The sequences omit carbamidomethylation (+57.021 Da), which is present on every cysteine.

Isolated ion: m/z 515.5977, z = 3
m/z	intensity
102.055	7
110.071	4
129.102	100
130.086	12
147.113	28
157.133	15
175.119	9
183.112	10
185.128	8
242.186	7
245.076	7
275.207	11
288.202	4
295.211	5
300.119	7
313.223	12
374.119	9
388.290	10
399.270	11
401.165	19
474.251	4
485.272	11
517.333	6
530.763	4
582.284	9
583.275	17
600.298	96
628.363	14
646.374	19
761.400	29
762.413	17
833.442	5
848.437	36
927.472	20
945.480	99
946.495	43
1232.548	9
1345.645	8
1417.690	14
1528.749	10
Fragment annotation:
ion	m/z
Imm-E	102.055
y1-18	129.102
y1-17	130.086
y1	147.113
AI-28 internal	157.133
b2-17	183.112
AI internal	185.128
LK internal	242.186
DE internal	245.076
y2	275.207
b3-18	295.211
DPS internal	300.119
b3	313.223
DEE internal	374.119
y3	388.290
IGDD internal	401.165
b5	485.272
y4	517.333
y9^2	530.763
b6-18	582.284
b6-17	583.275
b6	600.298
y5-18	628.363
y5	646.374
y6	761.400
y7	848.437
y8-18	927.472
y8	945.480
y11	1232.548
y12	1345.645
Sequences that fit:
* KAIGDDPSDEELKK (0.99)
Mods: none
Theoretical neutral mass: 1543.7730 Da
Share of listed intensity explained: 84%
Bond coverage: 11 of 13
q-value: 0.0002
Protein's organism: Drosophila melanogaster
Precursor neutral mass: 1543.771 Da

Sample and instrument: Source species: Drosophila melanogaster. Conditions of this sample: strain: w1118; material: sperm from seminal vesicles; time: 7 days old; medium: cornmeal medium. Proteolysis: trypsin. Which instrument? Q Exactive.